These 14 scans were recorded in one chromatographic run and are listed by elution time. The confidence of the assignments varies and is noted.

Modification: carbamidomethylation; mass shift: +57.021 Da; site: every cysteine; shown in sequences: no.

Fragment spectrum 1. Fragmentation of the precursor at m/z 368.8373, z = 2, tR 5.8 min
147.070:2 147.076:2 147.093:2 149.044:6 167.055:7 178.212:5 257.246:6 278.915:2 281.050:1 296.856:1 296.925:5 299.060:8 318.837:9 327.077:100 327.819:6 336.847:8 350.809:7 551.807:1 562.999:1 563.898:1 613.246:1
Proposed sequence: no peptide assigned

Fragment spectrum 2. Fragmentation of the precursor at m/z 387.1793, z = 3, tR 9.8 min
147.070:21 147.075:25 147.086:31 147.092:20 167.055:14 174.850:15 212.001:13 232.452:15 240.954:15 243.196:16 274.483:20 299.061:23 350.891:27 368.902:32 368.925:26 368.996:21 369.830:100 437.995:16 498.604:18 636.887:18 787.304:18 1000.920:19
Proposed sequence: no confident match

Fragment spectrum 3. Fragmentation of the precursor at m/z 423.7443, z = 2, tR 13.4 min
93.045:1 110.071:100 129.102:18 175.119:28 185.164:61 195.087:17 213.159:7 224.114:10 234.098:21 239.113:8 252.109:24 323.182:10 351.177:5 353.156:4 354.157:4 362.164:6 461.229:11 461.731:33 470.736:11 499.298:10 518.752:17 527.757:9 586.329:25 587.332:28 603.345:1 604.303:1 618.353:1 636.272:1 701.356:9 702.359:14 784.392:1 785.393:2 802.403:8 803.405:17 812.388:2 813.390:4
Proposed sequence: unassigned

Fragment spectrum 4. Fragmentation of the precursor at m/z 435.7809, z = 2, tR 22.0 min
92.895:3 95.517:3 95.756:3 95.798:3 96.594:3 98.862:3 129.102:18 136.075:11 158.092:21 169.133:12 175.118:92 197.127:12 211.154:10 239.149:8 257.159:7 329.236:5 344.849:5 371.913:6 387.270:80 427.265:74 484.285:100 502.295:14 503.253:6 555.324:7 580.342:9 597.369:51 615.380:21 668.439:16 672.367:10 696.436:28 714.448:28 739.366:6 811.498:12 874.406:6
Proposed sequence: RVIDLVR (fairly confident, 95%)
What each peak is:
175.118	y1
387.270	y3
502.295	y4
615.380	y5
714.448	y6
484.285	b4
597.369	b5
696.436	b6
158.092	y1-NH3
257.159	y2-NH3
239.149	b2-NH3
580.342	b5-NH3
668.439	a6
427.265	parent-NH3^2

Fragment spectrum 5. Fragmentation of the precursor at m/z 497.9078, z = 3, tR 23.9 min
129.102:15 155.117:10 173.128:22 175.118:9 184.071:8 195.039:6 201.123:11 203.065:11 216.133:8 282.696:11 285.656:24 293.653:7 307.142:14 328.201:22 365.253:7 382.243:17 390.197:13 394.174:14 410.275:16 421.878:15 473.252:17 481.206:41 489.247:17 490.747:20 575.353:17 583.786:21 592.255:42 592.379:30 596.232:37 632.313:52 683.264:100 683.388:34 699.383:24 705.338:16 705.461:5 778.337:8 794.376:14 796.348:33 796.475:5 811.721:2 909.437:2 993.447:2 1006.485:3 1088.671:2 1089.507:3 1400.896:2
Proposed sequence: NNPWTAAYRQDR (fairly confident, 85%)
What each peak is:
175.118	y1
490.747	y8^2
583.786	y9^2
632.313	y10^2
421.878	y10^3

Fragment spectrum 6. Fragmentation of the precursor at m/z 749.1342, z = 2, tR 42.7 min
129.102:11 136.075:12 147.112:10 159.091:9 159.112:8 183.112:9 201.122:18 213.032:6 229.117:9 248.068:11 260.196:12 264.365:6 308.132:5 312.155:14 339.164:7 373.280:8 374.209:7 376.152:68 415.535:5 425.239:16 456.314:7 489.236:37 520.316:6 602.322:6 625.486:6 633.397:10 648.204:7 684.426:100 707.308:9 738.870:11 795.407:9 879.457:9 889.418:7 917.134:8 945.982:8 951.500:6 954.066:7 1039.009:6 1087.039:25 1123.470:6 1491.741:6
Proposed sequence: unassigned

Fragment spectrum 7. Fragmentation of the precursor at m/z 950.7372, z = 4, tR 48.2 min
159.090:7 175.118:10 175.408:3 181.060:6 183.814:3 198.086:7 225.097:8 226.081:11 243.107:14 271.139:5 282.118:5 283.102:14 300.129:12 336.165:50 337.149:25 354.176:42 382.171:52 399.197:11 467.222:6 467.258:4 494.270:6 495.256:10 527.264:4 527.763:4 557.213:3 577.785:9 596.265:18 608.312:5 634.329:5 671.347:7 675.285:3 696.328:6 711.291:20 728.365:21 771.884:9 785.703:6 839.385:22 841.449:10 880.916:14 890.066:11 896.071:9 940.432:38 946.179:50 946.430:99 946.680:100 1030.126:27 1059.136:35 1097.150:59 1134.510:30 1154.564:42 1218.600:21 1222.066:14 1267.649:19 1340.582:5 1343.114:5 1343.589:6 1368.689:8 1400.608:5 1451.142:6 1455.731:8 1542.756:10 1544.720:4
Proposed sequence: AVQTSSGVVHIGDAEVSLRGDDEIPAGQAVLGPDVANR (tentative, 60%)
What each peak is:
175.118	y1
671.347	y6
728.365	y7
841.449	y8
1218.600	b24^2

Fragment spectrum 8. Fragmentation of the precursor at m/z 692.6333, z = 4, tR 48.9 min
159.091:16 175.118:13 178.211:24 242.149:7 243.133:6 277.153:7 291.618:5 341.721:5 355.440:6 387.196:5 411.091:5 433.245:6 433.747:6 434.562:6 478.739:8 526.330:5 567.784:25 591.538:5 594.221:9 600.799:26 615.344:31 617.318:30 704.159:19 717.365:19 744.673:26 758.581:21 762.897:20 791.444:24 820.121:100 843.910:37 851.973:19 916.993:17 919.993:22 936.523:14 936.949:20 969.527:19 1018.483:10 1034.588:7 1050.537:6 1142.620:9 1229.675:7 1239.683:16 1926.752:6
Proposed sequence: VVVRDPAGAALAEAAHPVNVLAANQWK (fairly confident, 90%)
What each peak is:
717.365	y6
1142.620	y10
1239.683	y11
433.245	b9^2
936.523	b10
919.993	b19^2
969.527	b20^2
159.091	immonium W
433.747	b9^2 M+1

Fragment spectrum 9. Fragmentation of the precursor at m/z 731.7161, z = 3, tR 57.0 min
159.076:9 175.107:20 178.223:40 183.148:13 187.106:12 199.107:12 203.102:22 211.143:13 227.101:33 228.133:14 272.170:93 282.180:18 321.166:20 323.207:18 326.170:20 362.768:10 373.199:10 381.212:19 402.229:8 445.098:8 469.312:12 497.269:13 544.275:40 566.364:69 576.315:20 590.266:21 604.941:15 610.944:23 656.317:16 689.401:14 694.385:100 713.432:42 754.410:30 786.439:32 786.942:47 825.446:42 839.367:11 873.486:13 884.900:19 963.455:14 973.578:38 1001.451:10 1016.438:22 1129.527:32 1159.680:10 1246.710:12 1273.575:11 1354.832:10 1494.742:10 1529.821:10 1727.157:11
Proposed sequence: TPFHPYSDALLSAVPIPDPR (leaning, 80%)
What each peak is:
272.170	y2
694.385	y6
199.107	b2
1016.438	b9
1129.527	b10
1159.680	y11-H2O
656.317	b12-H2O^2
326.170	internal-IPD

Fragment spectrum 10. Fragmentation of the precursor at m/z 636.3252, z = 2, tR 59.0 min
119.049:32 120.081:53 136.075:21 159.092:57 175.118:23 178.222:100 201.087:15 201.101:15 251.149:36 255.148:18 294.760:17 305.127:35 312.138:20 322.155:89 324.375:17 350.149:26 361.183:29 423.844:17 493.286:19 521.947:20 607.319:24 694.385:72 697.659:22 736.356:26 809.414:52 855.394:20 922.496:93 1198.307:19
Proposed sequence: WYLDGTLTFR (fairly confident, 85%)
What each peak is:
175.118	y1
694.385	y6
809.414	y7
922.496	y8
350.149	b2
322.155	a2
120.081	immonium F
136.075	immonium Y
159.092	immonium W

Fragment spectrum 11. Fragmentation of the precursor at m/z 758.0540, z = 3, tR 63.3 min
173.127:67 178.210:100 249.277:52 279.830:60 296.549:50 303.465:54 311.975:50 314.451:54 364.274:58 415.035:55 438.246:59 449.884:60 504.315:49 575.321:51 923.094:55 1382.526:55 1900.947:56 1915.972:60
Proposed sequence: not identified

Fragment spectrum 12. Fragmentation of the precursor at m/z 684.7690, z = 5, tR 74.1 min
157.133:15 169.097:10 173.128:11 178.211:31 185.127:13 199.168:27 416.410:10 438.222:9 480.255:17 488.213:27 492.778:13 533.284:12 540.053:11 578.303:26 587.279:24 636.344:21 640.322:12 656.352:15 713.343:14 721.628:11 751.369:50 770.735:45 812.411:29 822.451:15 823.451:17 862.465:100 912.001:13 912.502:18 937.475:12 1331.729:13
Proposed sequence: none found

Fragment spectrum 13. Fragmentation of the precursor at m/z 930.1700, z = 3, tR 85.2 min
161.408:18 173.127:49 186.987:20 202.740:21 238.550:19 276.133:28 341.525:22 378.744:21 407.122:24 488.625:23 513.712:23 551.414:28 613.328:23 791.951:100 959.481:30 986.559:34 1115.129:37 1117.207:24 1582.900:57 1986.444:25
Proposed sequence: unknown

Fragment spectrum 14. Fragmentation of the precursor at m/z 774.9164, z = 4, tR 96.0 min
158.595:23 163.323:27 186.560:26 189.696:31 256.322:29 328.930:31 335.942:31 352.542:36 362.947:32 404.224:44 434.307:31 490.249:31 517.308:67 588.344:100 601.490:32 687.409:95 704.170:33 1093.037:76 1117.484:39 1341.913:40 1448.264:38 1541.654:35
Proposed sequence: MGLPVINVPGCPAHPDWITQILVALATGR (tentative, 60%)
What each peak is:
404.224	y4
517.308	y5
588.344	y6
687.409	y7

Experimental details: Organism(s): Mycolicibacterium smegmatis. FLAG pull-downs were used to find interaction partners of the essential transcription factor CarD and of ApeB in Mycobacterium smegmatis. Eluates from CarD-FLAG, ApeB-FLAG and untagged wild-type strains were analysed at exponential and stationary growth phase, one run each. The sample was digested using trypsin. Run on Orbitrap Fusion Lumos, fragmented with HCD.